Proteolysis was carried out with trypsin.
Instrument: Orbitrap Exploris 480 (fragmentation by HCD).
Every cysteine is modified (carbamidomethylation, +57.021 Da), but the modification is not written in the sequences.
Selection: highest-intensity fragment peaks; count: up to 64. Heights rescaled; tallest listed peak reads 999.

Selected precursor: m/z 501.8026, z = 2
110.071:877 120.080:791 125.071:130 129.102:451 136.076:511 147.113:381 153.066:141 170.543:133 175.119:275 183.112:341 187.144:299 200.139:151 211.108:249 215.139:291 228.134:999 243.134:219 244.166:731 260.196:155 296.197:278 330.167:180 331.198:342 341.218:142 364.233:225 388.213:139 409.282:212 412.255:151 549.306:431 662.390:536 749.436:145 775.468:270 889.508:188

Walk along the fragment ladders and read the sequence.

Neutral mass 1001.591 Da (precursor m/z 501.8026, 2+).

Reading from the C-terminal end, the y series starts at water plus a proton (19.018):
y1 147.113: +128.095 = K
y2 244.166: +97.053 = P
y3 331.198: +87.032 = S
y5 549.306: +218.108 = possibly A + F (order not shown)
y6 662.390: +113.084 = L/I
y7 775.468: +113.078 = L/I
y8 889.508: +114.040 = N
Taking the last y ion from MH+ leaves 113.09 = L/I

b series (read from the N-terminus; start 1.007, a proton):
b2 228.134: +227.127 = possibly A + R, or L/I + N, or Q + V (order not shown)
b3 341.218: +113.084 = L/I

Partial sequence: LNLL[218.108]SPK. Mass does not tell L from I, so L stands for either.

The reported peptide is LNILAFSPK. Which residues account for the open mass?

Gap 218.108 -> AF (218.106)
The peptide's calculated mass is 1001.591 Da.

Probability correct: 99%
What each peak is: 120.08 imm. F | 129.10 y1-18 | 147.11 y1 | 200.14 a2 | 211.11 b2-17 | 228.13 b2 | 244.17 y2 | 331.20 y3 | 341.22 b3 | 412.26 int NILA | 549.31 y5 | 662.39 y6 | 775.47 y7 | 889.51 y8